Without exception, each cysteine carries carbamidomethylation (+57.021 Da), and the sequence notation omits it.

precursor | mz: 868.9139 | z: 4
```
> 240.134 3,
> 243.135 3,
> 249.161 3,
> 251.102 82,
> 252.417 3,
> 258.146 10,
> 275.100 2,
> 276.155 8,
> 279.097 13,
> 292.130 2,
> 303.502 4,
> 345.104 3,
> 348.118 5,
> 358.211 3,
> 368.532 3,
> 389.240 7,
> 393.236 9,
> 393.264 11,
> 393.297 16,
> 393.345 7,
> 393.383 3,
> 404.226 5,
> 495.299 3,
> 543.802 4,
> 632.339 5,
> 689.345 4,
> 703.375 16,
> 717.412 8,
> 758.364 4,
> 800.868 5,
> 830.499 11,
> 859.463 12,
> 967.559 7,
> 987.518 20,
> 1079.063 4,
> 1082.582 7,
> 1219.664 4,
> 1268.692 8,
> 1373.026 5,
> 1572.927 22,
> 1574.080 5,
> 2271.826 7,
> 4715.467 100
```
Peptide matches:
- DYSADCLAHNLTYQFLYESVDHIGASIIEK - 0.90
Modified residues: only the fixed ones | Calculated mass: 3471.6293 Da | Mass error: -0.8 ppm | Share of listed intensity explained: 35% | Bonds covered: 8 of 29 | Protein match: Smp_200240 (G4V5S1) | Protein positions: 92-121 | Organism: Schistosoma mansoni | Observed mass: 3471.626 Da
Assigned peaks: {"a2": 251.10, "y2-H2O": 258.15, "y2": 276.16, "b2": 279.10, "b3-H2O": 348.12, "y3": 389.24, "y7": 717.41, "y8": 830.50, "y9": 967.56, "y10": 1082.58, "y12": 1268.69}
Further peaks fit a co-eluting peptide: MASGELFDVLVIGGGATGAGVALDAASR, charge 3, m/z 869.12; its peaks: y4 404.23, y6 632.34, y7 703.38, y9 859.46, y11 987.52

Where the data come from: The specimen is from Schistosoma mansoni. Sample details: material: esophageal fragment; time: adult, 45 days after mouse infection. The proteins underwent trypsin digestion.